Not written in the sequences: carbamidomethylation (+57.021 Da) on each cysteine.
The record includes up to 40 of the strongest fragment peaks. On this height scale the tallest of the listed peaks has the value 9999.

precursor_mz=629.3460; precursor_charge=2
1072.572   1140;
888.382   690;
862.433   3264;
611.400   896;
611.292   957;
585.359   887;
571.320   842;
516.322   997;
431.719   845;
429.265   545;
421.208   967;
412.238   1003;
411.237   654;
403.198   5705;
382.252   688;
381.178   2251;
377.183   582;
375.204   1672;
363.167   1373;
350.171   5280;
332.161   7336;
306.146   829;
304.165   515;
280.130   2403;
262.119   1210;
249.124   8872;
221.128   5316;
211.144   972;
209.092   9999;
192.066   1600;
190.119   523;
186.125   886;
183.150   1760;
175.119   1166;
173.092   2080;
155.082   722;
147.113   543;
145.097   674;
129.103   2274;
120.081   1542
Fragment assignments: none
Best hit: not identified

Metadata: Sample source (organism): Homo sapiens. Proteolytic enzyme: trypsin. Fragmentation | HCD.